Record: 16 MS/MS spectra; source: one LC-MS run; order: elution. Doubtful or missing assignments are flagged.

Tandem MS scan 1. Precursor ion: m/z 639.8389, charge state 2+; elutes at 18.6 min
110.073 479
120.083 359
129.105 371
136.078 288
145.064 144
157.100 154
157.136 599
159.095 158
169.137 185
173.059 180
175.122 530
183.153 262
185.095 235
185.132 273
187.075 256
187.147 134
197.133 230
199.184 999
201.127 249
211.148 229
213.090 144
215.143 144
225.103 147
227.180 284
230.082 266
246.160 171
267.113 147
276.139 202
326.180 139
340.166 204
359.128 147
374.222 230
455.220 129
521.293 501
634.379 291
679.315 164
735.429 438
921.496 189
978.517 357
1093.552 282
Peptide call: LANGGETLFQAR picked at isotope +2
Certainty: favoured, 80%
Close rivals: LAN(deam)GGETLFQAR picked at isotope +1 - outside chance, 15%
The extra dalton could be deamidation or an isotope peak.
Explained peaks for the leading candidate: 120.083 (immonium F) | 157.136 (a2) | 175.122 (y1) | 185.132 (b2) | 246.160 (y2) | 374.222 (y3) | 521.293 (y4) | 634.379 (y5) | 735.429 (y6) | 921.496 (y8) | 978.517 (y9)

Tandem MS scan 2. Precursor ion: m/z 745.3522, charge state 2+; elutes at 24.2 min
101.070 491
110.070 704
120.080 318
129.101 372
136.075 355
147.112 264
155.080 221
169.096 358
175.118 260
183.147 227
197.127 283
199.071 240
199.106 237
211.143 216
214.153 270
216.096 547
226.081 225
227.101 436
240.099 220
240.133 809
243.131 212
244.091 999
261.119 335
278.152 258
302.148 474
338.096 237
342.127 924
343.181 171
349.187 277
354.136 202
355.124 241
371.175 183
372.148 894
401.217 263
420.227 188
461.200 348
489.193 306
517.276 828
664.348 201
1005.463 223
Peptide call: NEQLPEDFPAAMK
Certainty: secure, 99%
Explained peaks: 101.070 (immonium Q) | 120.080 (immonium F) | 129.101 (y1-H2O) | 147.112 (y1) | 216.096 (a2) | 226.081 (b2-H2O) | 240.133 (PAA internal) | 244.091 (b2) | 278.152 (y2) | 342.127 (PED internal) | 349.187 (y3) | 354.136 (b3-H2O) | 355.124 (b3-NH3) | 371.175 (PAAM internal) | 372.148 (b3) | 420.227 (y4) | 489.193 (PEDF internal) | 517.276 (y5) | 664.348 (y6) | 1005.463 (y9)

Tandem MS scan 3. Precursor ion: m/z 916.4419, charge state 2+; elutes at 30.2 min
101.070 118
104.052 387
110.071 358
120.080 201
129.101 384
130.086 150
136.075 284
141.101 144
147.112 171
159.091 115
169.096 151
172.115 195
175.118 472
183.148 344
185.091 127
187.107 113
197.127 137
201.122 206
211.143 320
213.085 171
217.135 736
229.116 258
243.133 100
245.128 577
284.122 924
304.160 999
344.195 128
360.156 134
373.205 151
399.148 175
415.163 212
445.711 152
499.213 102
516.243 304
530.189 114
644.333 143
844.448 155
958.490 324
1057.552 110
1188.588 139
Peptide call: MLDPADMVNSIKPDER picked at isotope +1
Certainty: secure, 99%
Explained peaks: 104.052 (immonium M) | 141.101 (PA-CO internal) | 169.096 (PA internal) | 175.118 (y1) | 185.091 (DP-CO internal) | 201.122 (SI internal) | 213.085 (DP internal) | 217.135 (a2) | 229.116 (LD internal) | 245.128 (b2) | 284.122 (DPA internal) | 304.160 (y2) | 360.156 (b3) | 399.148 (DPAD internal) | 415.163 (PADM internal) | 499.213 (y4-NH3) | 516.243 (y4) | 644.333 (y5) | 844.448 (y7) | 958.490 (y8) | 1057.552 (y9) | 1188.588 (y10)

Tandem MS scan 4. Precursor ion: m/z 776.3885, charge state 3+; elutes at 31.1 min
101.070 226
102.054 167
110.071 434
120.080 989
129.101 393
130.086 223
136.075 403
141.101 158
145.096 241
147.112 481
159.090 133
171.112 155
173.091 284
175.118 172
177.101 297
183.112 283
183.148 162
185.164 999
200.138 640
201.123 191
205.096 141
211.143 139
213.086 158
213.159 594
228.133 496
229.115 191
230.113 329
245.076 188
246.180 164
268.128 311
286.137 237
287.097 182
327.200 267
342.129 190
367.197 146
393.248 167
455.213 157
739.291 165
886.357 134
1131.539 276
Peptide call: VLNLDEN(deam)GNLIGNEHDSVFVK
Certainty: favoured, 65%
Close rivals: VLNLDENGN(deam)LIGNEHDSVFVK - outside chance, 15%; something else - outside chance, 20%
Explained peaks for the leading candidate: 102.054 (immonium E) | 110.071 (immonium H) | 120.080 (immonium F) | 129.101 (y1-H2O) | 130.086 (y1-NH3) | 147.112 (y1) | 185.164 (a2) | 213.159 (b2) | 246.180 (y2) | 287.097 (N(deam)GN internal) | 327.200 (b3) | 393.248 (y3) | 1131.539 (y10)

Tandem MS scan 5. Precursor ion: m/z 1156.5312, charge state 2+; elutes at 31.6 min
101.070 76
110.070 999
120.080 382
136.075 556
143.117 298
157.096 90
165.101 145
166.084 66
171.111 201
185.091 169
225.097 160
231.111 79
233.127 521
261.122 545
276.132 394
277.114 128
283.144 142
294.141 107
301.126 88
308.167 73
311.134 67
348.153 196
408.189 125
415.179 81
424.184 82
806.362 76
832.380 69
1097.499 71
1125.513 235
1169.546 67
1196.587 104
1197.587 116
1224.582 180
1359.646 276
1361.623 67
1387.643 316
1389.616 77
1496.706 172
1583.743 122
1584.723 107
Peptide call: AVEDQPAREEVYHSPYFQF
Certainty: probable, 90%
Explained peaks: 101.070 (immonium Q) | 110.070 (immonium H) | 120.080 (immonium F) | 136.075 (immonium Y) | 143.117 (a2) | 157.096 (SP-CO internal) | 166.084 (y1) | 171.111 (b2) | 185.091 (SP internal) | 225.097 (HS internal) | 233.127 (PY-CO internal) | 261.122 (PY internal) | 276.132 (y2-H2O) | 277.114 (y2-NH3) | 283.144 (YF-CO internal) | 294.141 (y2) | 301.126 (YH internal) | 311.134 (YF internal) | 348.153 (SPY internal) | 408.189 (PYF internal) | 415.179 (b4) | 424.184 (y3-NH3) | 806.362 (b14 2+) | 1125.513 (b10) | 1169.546 (y9-H2O) | 1196.587 (a11) | 1197.587 (a11 M+1) | 1224.582 (b11) | 1359.646 (a12) | 1387.643 (b12) | 1583.743 (y12-H2O) | 1584.723 (y12-NH3)

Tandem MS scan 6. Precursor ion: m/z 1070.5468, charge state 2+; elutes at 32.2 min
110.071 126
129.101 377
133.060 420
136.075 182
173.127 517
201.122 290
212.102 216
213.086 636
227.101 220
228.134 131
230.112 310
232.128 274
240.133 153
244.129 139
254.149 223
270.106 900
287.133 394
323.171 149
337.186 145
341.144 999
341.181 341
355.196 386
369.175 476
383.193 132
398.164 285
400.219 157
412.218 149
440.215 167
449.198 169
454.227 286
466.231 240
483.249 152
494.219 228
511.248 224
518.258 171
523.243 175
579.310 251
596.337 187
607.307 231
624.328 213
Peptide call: LGPDQLLNPEKYPDGVATVN
Certainty: favoured, 80%
Close rivals: something else - outside chance, 20%
Explained peaks: 133.060 (y1) | 136.075 (immonium Y) | 232.128 (y2) | 355.196 (a4) | 383.193 (b4) | 483.249 (a5) | 494.219 (b5-NH3) | 511.248 (b5) | 596.337 (a6) | 607.307 (b6-NH3) | 624.328 (b6)

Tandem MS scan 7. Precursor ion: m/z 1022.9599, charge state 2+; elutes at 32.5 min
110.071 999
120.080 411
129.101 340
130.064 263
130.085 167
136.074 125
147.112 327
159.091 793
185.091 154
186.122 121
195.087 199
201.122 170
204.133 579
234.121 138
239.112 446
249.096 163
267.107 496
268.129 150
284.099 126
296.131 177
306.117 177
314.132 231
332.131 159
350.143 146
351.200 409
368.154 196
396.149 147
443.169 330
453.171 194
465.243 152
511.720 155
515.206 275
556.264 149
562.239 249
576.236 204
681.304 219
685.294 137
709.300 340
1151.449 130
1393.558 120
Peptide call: HETHGFPTDEIEWNFGK picked at isotope +1
Certainty: secure, 98%
Explained peaks: 110.071 (immonium H) | 120.080 (immonium F) | 129.101 (y1-H2O) | 130.085 (y1-NH3) | 147.112 (y1) | 159.091 (immonium W) | 186.122 (y2-H2O) | 195.087 (HG internal) | 204.133 (y2) | 239.112 (a2) | 249.096 (b2-H2O) | 267.107 (b2) | 296.131 (THG internal) | 314.132 (PTD internal) | 350.143 (b3-H2O) | 351.200 (y3) | 368.154 (b3) | 465.243 (y4) | 511.720 (b9 2+) | 562.239 (b5) | 576.236 (b10 2+) | 681.304 (a6) | 685.294 (PTDEIE internal) | 709.300 (b6)

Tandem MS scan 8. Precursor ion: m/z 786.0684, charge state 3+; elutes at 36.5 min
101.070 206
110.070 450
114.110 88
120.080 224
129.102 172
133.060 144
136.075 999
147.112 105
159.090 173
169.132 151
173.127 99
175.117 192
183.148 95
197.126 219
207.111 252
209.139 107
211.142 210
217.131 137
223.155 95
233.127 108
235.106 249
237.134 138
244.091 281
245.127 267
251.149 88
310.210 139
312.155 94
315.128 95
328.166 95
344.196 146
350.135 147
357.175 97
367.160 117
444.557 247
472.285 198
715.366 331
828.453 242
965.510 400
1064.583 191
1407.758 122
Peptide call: YADQLVN(deam)GSPFVVHIGGEPSLR
Certainty: probable, 85%
Close rivals: something else - outside chance, 15%
Explained peaks: 101.070 (immonium Q) | 110.070 (immonium H) | 120.080 (immonium F) | 136.075 (immonium Y) | 175.117 (y1) | 207.111 (a2) | 209.139 (VH-CO internal) | 217.131 (PF-CO internal) | 223.155 (HI-CO internal) | 235.106 (b2) | 237.134 (VH internal) | 244.091 (DQ internal) | 245.127 (PF internal) | 251.149 (HI internal) | 315.128 (ADQ internal) | 344.196 (PFV internal) | 350.135 (b3) | 357.175 (DQL internal) | 472.285 (y4) | 715.366 (y7) | 828.453 (y8) | 965.510 (y9) | 1064.583 (y10) | 1407.758 (y13)

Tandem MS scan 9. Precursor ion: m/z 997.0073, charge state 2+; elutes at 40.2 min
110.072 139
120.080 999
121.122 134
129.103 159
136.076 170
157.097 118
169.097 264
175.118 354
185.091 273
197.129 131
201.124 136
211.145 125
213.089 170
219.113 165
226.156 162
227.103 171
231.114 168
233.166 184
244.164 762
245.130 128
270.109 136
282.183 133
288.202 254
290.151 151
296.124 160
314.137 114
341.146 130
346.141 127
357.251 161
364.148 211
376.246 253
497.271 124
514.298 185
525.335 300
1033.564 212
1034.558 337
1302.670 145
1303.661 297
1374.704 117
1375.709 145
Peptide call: AAFTDIAGPDGVLSYPELR picked at isotope +1
Certainty: probable, 85%
Close rivals: something else - outside chance, 15%
Explained peaks: 120.080 (immonium F) | 136.076 (immonium Y) | 175.118 (y1) | 270.109 (GPD internal) | 288.202 (y2) | 290.151 (b3) | 341.146 (AGPD internal) | 346.141 (FTD-H2O internal) | 364.148 (FTD internal) | 497.271 (y4-NH3) | 514.298 (y4) | 1033.564 (y9) | 1034.558 (y9 M+1) | 1302.670 (y12)

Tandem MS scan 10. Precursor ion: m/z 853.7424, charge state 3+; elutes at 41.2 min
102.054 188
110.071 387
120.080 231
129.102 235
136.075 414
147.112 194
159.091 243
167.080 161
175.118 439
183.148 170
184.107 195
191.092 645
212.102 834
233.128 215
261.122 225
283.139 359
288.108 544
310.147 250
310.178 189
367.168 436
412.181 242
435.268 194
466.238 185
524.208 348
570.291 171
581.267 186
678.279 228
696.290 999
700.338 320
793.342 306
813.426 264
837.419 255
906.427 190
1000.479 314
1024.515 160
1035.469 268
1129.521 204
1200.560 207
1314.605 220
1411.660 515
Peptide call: ATHGVDDPIEIPNAEYSWEFIR
Certainty: secure, 99%
Explained peaks: 102.054 (immonium E) | 110.071 (immonium H) | 120.080 (immonium F) | 136.075 (immonium Y) | 159.091 (immonium W) | 175.118 (y1) | 184.107 (PN-CO internal) | 212.102 (PN internal) | 283.139 (PNA internal) | 310.147 (b3) | 367.168 (b4) | 412.181 (PNAE internal) | 435.268 (y3) | 466.238 (b5) | 581.267 (b6) | 678.279 (b7-H2O) | 696.290 (b7) | 793.342 (b8) | 837.419 (y6) | 906.427 (b9) | 1000.479 (y7) | 1035.469 (b10) | 1129.521 (y8) | 1200.560 (y9) | 1314.605 (y10) | 1411.660 (y11)

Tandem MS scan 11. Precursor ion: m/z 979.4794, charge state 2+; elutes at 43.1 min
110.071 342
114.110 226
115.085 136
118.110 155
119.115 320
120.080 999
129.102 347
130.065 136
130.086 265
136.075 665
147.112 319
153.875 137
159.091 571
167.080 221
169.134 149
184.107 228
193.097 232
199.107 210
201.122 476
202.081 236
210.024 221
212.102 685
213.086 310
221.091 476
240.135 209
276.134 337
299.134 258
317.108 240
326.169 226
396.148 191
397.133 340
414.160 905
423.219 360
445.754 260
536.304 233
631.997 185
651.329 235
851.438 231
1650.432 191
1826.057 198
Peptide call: YGVPNSDVFQTVDLFEK
Certainty: probable, 90%
Explained peaks: 120.080 (immonium F) | 129.102 (y1-H2O) | 130.086 (y1-NH3) | 136.075 (immonium Y) | 147.112 (y1) | 193.097 (a2) | 221.091 (b2) | 299.134 (PNS internal) | 317.108 (NSD internal) | 414.160 (PNSD internal) | 423.219 (y3) | 536.304 (y4) | 651.329 (y5) | 851.438 (y7)

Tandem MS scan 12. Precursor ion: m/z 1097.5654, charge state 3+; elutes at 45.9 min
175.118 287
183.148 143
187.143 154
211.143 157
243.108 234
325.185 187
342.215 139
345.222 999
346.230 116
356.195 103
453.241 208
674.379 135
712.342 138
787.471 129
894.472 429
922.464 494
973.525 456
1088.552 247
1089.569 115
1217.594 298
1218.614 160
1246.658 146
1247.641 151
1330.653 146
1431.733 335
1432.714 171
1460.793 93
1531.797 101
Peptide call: AGTGPDGRPIPLNQLADSVTIEN(deam)GELTLDGLR
Certainty: probable, 90%
Explained peaks: 175.118 (y1) | 183.148 (PI-CO internal) | 211.143 (PI internal) | 243.108 (NQ internal) | 325.185 (PLN internal) | 345.222 (y3) | 453.241 (PLNQ internal) | 674.379 (y6) | 894.472 (a10) | 922.464 (b10) | 973.525 (y9) | 1088.552 (y10) | 1217.594 (y11) | 1246.658 (b13) | 1431.733 (y13)

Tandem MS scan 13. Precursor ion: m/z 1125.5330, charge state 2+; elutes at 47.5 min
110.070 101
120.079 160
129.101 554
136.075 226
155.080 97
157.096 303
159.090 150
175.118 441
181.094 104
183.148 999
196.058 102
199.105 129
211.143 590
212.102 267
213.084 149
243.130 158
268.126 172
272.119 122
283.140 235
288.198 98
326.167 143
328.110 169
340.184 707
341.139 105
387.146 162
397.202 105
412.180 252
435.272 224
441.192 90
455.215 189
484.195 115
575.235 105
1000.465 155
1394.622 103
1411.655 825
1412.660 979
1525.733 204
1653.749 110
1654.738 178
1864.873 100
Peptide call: GVDDPIEIPNAEYSWEFIR
Certainty: probable, 90%
Explained peaks: 120.079 (immonium F) | 129.101 (a2) | 136.075 (immonium Y) | 157.096 (b2) | 159.090 (immonium W) | 175.118 (y1) | 272.119 (b3) | 283.140 (PNA internal) | 288.198 (y2) | 326.167 (DPI internal) | 328.110 (DDP internal) | 340.184 (PIE internal) | 387.146 (b4) | 412.180 (PNAE internal) | 435.272 (y3) | 441.192 (DDPI internal) | 484.195 (b5) | 1000.465 (y7) | 1394.622 (y11-NH3) | 1411.655 (y11) | 1412.660 (y11 M+1) | 1653.749 (y13) | 1654.738 (y13 M+1)

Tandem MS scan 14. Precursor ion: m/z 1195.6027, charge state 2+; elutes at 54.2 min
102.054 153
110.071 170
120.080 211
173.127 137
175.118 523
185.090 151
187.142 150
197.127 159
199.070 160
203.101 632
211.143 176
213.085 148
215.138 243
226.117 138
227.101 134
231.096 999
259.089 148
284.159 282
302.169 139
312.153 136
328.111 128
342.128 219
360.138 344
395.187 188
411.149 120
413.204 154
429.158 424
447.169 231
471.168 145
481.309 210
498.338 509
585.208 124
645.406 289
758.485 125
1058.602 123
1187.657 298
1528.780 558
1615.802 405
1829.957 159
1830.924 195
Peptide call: TEESITLSPEDENWIFPLIR picked at isotope +1
Certainty: secure, 99%
Explained peaks: 102.054 (immonium E) | 120.080 (immonium F) | 175.118 (y1) | 185.090 (SP internal) | 187.142 (IT-CO internal) | 197.127 (IT-H2O internal) | 203.101 (a2) | 211.143 (PL internal) | 213.085 (b2-H2O) | 215.138 (IT internal) | 227.101 (PE internal) | 231.096 (b2) | 259.089 (EE internal) | 284.159 (SIT-H2O internal) | 302.169 (SIT internal) | 342.128 (b3-H2O) | 360.138 (b3) | 429.158 (b4-H2O) | 447.169 (b4) | 471.168 (PEDE internal) | 481.309 (y4-NH3) | 498.338 (y4) | 585.208 (PEDEN internal) | 645.406 (y5) | 758.485 (y6) | 1058.602 (y8) | 1187.657 (y9) | 1528.780 (y12) | 1615.802 (y13) | 1829.957 (y15)

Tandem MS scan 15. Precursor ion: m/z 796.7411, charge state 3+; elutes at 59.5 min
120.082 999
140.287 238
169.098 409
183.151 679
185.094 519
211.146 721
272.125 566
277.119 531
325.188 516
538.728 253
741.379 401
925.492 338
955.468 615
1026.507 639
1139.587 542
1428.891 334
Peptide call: APLSKDEVDALFEELNPLVSTT
Certainty: uncertain, 60%
Close rivals: something else - uncertain, 40%
Explained peaks: 120.082 (immonium F) | 169.098 (b2) | 183.151 (PL-CO internal) | 211.146 (PL internal) | 277.119 (FE internal) | 325.188 (LNP internal) | 741.379 (b7) | 955.468 (b9) | 1026.507 (b10) | 1139.587 (b11)

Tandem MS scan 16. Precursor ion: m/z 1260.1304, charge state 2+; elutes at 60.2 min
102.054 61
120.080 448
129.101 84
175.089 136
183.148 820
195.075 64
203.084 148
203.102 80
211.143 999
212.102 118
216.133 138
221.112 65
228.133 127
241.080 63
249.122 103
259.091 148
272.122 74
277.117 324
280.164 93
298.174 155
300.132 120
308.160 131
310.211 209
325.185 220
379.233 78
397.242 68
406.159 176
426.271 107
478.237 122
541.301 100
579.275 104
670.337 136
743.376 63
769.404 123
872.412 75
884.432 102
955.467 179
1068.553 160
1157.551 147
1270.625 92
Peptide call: MAPLSKDEVDALFEELNPLVSTT
Certainty: probable, 90%
Explained peaks: 102.054 (y1-H2O) | 120.080 (immonium F) | 175.089 (a2) | 203.084 (b2) | 203.102 (y2-H2O) | 221.112 (y2) | 280.164 (PLS-H2O internal) | 298.174 (PLS internal) | 300.132 (b3) | 310.211 (PLV internal) | 325.185 (LNP internal) | 397.242 (PLVS internal) | 406.159 (FEE internal) | 426.271 (PLSK internal) | 579.275 (b11 2+) | 670.337 (PLSKDE internal) | 743.376 (b7) | 872.412 (b8) | 1157.551 (b11) | 1270.625 (b12)

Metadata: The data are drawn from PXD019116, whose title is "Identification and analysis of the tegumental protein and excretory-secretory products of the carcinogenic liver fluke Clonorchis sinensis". Organisms in this study: Rattus norvegicus and Clonorchis sinensis. Proteome characterisation of adult Clonorchis sinensis liver flukes, a carcinogenic parasite, to find excretory-secretory products, tegument proteins and outer surface proteins. Three fractions were each analysed once: 6-h culture supernatant, sequentially extracted tegument, and surface-biotinylated proteins purified by streptavidin. Sample details: time: adult stage. The protease here was trypsin. Spectrometer: LTQ Orbitrap Elite.